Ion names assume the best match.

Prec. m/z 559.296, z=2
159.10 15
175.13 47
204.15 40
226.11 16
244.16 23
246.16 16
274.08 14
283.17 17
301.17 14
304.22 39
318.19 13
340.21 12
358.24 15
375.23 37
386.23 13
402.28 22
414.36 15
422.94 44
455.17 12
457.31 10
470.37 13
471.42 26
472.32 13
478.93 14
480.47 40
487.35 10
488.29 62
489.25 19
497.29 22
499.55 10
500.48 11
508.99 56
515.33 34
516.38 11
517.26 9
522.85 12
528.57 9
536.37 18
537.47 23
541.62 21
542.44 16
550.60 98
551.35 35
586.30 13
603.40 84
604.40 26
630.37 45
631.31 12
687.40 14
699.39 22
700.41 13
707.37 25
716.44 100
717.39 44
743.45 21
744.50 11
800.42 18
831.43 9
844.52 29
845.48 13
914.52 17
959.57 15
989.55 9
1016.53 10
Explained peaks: 204.15 (y2 +GK); 318.19 (y3 +N); 375.23 (y4 +G); 488.29 (y5 +L); 603.40 (y6 +D); 716.44 (y7 +L); 844.52 (y8 +K); 422.94 (y8^2+); 959.57 (y9 +D); 480.47 (y9^2+); 1016.53 (y10 +G); 508.99 (y10^2+); 159.10 (b2 +TG); 274.08 (b3 +D); 402.28 (b4 +K); 515.33 (b5 +L); 630.37 (b6 +D); 743.45 (b7 +L); 800.42 (b8 +G); 914.52 (b9 +N); 301.17 (y3-NH3); 358.24 (y4-NH3); 586.30 (y6-NH3); 699.39 (y7-NH3); 497.29 (b5-H2O); 246.16 (a3); 487.35 (a5); 550.60 (precursor-H2O^2+); 489.25 (y5 isotope); 516.38 (b5 isotope); 604.40 (y6 isotope); 631.31 (b6 isotope); 717.39 (y7 isotope); 744.50 (b7 isotope); 845.48 (y8 isotope)
Top hit: TGDKLDLGNGK, probability 99%
Formula: C46H80N14O18; Monoisotopic mass: 1116.5775 Da; Explained intensity: 68%; Cleavages seen: 9 of 10; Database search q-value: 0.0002; Residues the ladder does not order: G10-K11

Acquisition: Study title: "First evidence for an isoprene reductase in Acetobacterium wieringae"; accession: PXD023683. Proteins were cut into peptides with trypsin. Run on Orbitrap Fusion Lumos, fragmented with HCD. The fragment scans are low resolution (about ±0.5 m/z).